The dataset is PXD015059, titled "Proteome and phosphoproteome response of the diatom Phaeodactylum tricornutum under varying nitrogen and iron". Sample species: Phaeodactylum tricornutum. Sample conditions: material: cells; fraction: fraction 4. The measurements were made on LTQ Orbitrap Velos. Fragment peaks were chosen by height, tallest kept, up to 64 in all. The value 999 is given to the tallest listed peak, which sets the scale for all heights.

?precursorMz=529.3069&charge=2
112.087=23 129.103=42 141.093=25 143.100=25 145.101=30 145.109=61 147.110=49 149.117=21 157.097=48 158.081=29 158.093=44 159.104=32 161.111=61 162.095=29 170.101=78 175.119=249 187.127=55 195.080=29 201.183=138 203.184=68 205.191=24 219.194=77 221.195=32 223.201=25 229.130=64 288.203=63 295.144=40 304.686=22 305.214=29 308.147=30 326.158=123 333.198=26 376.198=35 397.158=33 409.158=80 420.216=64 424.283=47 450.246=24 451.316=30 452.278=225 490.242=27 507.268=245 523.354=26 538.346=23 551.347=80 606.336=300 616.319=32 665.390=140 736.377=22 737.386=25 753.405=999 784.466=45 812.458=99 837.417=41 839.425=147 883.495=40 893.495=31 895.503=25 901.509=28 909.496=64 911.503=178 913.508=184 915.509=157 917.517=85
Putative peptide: (+304.21)-FVGGFAR
Match probability: 0.99
Modifications: an iTRAQ 8-plex tag on the N-terminus; Molecular formula: C43[13C]7H76N13[15N]O11; Explained intensity: 33%; Bonds covered: 6 of 6; Measured neutral mass: 1056.599 Da
Matched peaks: 112.087 = imm. R-NH3 | 158.093 = y_1-NH3 | 175.119 = y_1 | 229.130 = y_2-NH3 | 305.214 = tag ion | 376.198 = y_3-NH3 | 424.283 = a_1 | 450.246 = y_4 | 452.278 = b_1 | 490.242 = y_5-NH3 | 507.268 = y_5 | 523.354 = a_2 | 551.347 = b_2 | 606.336 = y_6 | 665.390 = b_4 | 784.466 = a_5 | 812.458 = b_5 | 883.495 = b_6